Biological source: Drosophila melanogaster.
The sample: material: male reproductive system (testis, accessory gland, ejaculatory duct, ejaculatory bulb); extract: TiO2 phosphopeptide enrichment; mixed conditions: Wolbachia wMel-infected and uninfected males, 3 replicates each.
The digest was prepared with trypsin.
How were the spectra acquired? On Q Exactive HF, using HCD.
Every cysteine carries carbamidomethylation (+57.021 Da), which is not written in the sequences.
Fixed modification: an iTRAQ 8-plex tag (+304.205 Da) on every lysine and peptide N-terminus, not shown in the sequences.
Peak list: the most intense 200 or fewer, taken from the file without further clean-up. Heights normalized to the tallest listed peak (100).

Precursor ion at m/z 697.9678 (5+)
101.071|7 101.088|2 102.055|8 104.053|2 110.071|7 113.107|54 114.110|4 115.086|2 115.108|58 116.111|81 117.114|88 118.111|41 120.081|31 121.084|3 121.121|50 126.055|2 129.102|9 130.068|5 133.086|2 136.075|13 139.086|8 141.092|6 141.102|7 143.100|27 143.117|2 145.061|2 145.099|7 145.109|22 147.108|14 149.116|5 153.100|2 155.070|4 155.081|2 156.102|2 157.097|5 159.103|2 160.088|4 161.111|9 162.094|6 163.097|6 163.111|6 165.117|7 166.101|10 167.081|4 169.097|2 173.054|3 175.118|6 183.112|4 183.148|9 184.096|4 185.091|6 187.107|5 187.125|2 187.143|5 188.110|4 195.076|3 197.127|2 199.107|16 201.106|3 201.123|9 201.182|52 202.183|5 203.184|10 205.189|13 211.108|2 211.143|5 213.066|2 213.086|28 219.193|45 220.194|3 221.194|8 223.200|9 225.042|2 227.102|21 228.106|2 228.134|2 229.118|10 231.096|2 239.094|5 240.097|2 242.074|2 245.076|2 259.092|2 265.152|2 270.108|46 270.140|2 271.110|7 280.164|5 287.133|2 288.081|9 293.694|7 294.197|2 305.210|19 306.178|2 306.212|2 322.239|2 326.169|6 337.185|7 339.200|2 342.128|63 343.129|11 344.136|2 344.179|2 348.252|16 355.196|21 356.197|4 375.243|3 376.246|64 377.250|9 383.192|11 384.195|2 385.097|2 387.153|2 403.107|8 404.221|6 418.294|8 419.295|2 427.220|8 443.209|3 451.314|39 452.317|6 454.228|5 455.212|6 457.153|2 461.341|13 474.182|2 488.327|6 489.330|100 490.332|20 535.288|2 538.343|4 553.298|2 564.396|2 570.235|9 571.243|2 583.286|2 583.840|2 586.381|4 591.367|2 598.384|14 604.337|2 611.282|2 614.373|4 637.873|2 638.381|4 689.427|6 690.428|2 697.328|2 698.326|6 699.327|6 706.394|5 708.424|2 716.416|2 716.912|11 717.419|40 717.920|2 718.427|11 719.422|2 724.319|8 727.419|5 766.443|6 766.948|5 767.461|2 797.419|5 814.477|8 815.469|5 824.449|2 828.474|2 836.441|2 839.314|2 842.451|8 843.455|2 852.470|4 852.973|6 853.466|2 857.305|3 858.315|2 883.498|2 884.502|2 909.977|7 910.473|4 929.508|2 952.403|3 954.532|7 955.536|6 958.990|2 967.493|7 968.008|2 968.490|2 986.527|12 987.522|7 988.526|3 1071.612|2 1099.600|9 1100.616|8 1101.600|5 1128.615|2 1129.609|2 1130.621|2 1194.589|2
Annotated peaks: imm(E) 102.06 | imm(M) 104.05 | reporter 113.11 | reporter 114.11 | reporter 115.11 | reporter 116.11 | reporter 117.11 | reporter 118.11 | reporter 121.12 | int(PDG) 270.11 | int(PDG) isotope 271.11 | whole tag 305.21 | whole tag isotope 306.21 | int(PED) 342.13 | int(PED) isotope 343.13 | int(PED) 2nd isotope 344.14 | a(1) 348.25 | b(1) 376.25 | b(1) isotope 377.25 | int(PDGL) 383.19 | int(PDGL) isotope 384.20 | y(1) 451.31 | y(1) isotope 452.32 | int(LPED) 455.21 | a(2) 461.34 | b(2) 489.33 | b(2) isotope 490.33 | int(PEDID) 570.24 | int(PEDID) isotope 571.24 | b(3) 586.38 | y(2) 598.38 | int(PMPDGL) 611.28 | y(5)++ 637.87 | a(4) 689.43 | a(4) isotope 690.43 | int(SAKD) 706.39 | y(7)++ 716.91 | b(4) 717.42 | b(4) isotope 718.43 | y(3) 727.42 | y(8)++ 766.44 | y(8)++ isotope 766.95 | b(5) 814.48 | y(4)-H2O 824.45 | y(4) 842.45 | y(4) isotope 843.46 | y(10)++ 852.47 | y(10)++ isotope 852.97 | b(6) 929.51 | b(7) 986.53 | b(7) isotope 987.52 | b(7) 2nd isotope 988.53 | a(8) 1071.61 | b(8) 1099.60
Call: ALPMPDGLPEDIDNGDVSAKDEFK
Conf.: almost certain, 99%
Mods: only the fixed ones | Cleavages seen: 16 of 23 | Source protein: Eukaryotic translation elongation factor 2 (eEF2, P13060) | Position in protein: 592-615 | Order not fixed by the main ion series: P9-N14, G15-D16, S18-A19